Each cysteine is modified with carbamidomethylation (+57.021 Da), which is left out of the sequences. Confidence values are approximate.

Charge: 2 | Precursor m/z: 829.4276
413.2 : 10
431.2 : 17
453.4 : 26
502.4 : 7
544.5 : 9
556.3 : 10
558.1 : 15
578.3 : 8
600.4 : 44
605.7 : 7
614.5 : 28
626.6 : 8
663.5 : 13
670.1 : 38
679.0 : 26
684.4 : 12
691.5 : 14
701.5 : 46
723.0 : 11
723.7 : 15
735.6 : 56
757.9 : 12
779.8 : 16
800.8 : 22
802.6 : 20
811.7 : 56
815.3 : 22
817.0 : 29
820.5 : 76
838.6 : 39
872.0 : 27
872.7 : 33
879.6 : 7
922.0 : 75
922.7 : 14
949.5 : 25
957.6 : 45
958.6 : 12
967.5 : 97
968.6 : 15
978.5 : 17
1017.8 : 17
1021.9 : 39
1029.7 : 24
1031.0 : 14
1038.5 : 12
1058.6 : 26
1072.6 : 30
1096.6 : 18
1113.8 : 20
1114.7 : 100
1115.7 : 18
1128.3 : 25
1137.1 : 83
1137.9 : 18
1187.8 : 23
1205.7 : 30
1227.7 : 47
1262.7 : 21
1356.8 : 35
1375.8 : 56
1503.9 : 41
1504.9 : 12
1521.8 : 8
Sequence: GMIELFEHTFGLQK(+8.01) (firm, 99%)
PTMs: a heavy SILAC label on K14; Molecular formula: C70[13C]6H116N16[15N]2O21S; Intensity explained: 52%; Bond coverage: 12 of 13; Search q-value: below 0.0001; Protein match: Uncharacterized protein (NWMN_2557, A0A0H3KAQ6); Location: 28-41; Observed mass: 1656.841 Da; Residues the ladder does not order: G1-M2
Ions assigned:
413.2 : 10 (?)
431.2 : 17 (?)
453.4 : 26 (y4)
502.4 : 7 (?)
544.5 : 9 (b5)
556.3 : 10 (?)
558.1 : 15 (y9^2)
578.3 : 8 (?)
600.4 : 44 (y5)
605.7 : 7 (y10-18^2)
614.5 : 28 (y10^2)
626.6 : 8 (?)
663.5 : 13 (a6)
670.1 : 38 (?)
679.0 : 26 (y11^2)
684.4 : 12 (y6-17)
691.5 : 14 (b6)
701.5 : 46 (y6)
723.0 : 11 (?)
723.7 : 15 (?)
735.6 : 56 (y12^2)
757.9 : 12 (?)
779.8 : 16 (?)
800.8 : 22 (?)
802.6 : 20 (?)
811.7 : 56 (?)
815.3 : 22 (?)
817.0 : 29 (?)
820.5 : 76 (?)
838.6 : 39 (y7)
872.0 : 27 (?)
872.7 : 33 (?)
879.6 : 7 (?)
922.0 : 75 (?)
922.7 : 14 (?)
949.5 : 25 (?)
957.6 : 45 (b8)
958.6 : 12 (b8+i)
967.5 : 97 (y8)
968.6 : 15 (y8+i)
978.5 : 17 (?)
1017.8 : 17 (?)
1021.9 : 39 (?)
1029.7 : 24 (?)
1031.0 : 14 (?)
1038.5 : 12 (?)
1058.6 : 26 (b9)
1072.6 : 30 (?)
1096.6 : 18 (y9-18)
1113.8 : 20 (?)
1114.7 : 100 (y9)
1115.7 : 18 (y9+i)
1128.3 : 25 (?)
1137.1 : 83 (?)
1137.9 : 18 (?)
1187.8 : 23 (b10-18)
1205.7 : 30 (b10)
1227.7 : 47 (y10)
1262.7 : 21 (b11)
1356.8 : 35 (y11)
1375.8 : 56 (b12)
1503.9 : 41 (b13)
1504.9 : 12 (b13+i)
1521.8 : 8 (?)

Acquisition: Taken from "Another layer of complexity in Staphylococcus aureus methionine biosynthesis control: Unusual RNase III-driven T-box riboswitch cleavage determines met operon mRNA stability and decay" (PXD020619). This one is from Staphylococcus aureus subsp. aureus str. Newman. Experimental condition: strain: Newman; material: cells; medium: chemically defined medium without methionine; treatment: methionine addition after methionine deprivation; dose: 10 mM methionine. Protease: trypsin. MS2 resolution: low (0.5 m/z tolerance).